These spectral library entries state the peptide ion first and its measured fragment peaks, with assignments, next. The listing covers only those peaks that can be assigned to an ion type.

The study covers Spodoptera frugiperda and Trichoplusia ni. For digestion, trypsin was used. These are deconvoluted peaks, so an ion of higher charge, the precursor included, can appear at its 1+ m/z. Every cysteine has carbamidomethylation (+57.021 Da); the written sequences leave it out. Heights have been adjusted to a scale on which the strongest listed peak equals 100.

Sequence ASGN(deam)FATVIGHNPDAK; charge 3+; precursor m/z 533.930
120.081 14 immonium F
129.103 8 y1-H2O
130.087 4 y1-NH3
131.082 34 a2
141.066 8 b2-H2O
145.061 5 SG internal
147.113 9 y1
159.077 28 b2
198.088 9 b3-H2O
201.124 4 y2-NH3
218.150 37 y2
235.108 20 N(deam)F-CO internal
252.110 3 HN internal
263.103 8 N(deam)F internal
309.131 6 GHN internal
320.124 5 GN(deam)F internal
422.216 9 IGHN internal
430.230 31 y4
450.197 4 a5
460.181 4 b5-H2O
478.193 4 b5
544.273 24 y5
681.333 19 y6
738.354 91 y7
834.414 11 y8-NH3
851.438 100 y8
950.507 56 y9
1033.536 5 y10-H2O
1051.553 70 y10
1104.582 12 y11-H2O
1122.591 85 y11
1251.656 5 y12-H2O
1269.660 29 y12
1384.696 27 y13
1423.698 8 y14-H2O
1441.708 45 y14
1510.729 6 y15-H2O
1528.737 19 y15
P(correct): 98%

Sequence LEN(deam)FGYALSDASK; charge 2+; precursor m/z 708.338
120.081 9 immonium F
129.102 3 y1-H2O
130.086 2 y1-NH3
136.075 6 immonium Y
147.112 7 y1
215.139 52 a2
234.146 3 y2
235.107 27 YA internal
243.134 24 b2
263.103 8 N(deam)F internal
274.102 1 SDA internal
292.130 4 GYA internal
305.182 12 y3
320.124 8 N(deam)FG internal
358.166 2 b3
405.214 3 GYAL internal
420.207 8 y4
507.242 28 y5
620.326 22 y6
651.791 2 y12++
691.363 51 y7
854.427 17 y8
893.441 3 y9-H2O
911.449 100 y9
1058.526 26 y10
1156.514 2 y11-NH3
1173.539 76 y11
1285.554 3 y12-NH3
1302.581 10 y12
P(correct): 99%

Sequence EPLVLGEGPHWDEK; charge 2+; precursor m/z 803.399
129.102 4 y1-H2O
147.113 2 y1
183.150 3 PL-CO internal
185.165 27 LV-CO internal
199.108 4 a2
209.092 7 b2-H2O
211.144 10 PL internal
213.160 3 LV internal
235.119 2 PH internal
258.146 9 y2-H2O
270.182 2 VLG internal
276.156 9 y2
310.212 9 PLV internal
322.178 8 b3-H2O
340.188 11 b3
391.185 7 y3
411.262 3 a4
421.245 22 b4-H2O
439.258 7 b4
527.736 2 y9++
552.333 2 b5
577.262 19 y4
584.277 7 y10++
714.326 7 y5
794.394 2 precursor-H2O++
811.376 9 y6
868.397 40 y7
979.429 5 y8-H2O
997.438 9 y8
1036.454 3 y9-H2O
1054.459 98 y9
1149.536 7 y10-H2O
1167.544 100 y10
1266.616 31 y11
1379.705 7 y12
P(correct): 99%

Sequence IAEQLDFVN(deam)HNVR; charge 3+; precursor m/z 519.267
120.081 11 immonium F
157.134 25 a2
175.119 7 y1
185.129 20 b2
329.146 14 AEQ internal
357.177 5 QLD internal
376.187 6 LDF internal
388.231 12 y3
442.230 4 b4
525.290 62 y4
640.317 100 y5
677.330 4 y11-H2O++
739.385 45 y6
886.454 44 y7
983.463 8 y8-H2O
1001.481 65 y8
1114.564 44 y9
1224.610 19 y10-H2O
1442.712 9 y12
P(correct): 99%

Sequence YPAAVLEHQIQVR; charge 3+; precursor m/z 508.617
136.076 34 immonium Y
175.119 10 y1
261.122 8 b2
511.794 11 y8++
515.331 8 y4
632.359 22 y11++
632.866 23 y11++ isotope
643.391 11 y5
780.460 7 y6
909.504 9 y7
1192.679 33 y10
1360.774 100 y12
P(correct): 99%

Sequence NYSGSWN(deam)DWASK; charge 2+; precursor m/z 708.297
129.103 4 y1-H2O
136.076 43 immonium Y
147.113 7 y1
159.092 5 immonium W
234.146 13 y2
250.119 100 a2
261.087 9 b2-NH3
278.114 19 b2
305.183 8 y3
491.260 16 y4
606.293 17 y5
721.323 35 y6
907.390 15 y7
1051.447 34 y9
1138.484 47 y10
P(correct): 99%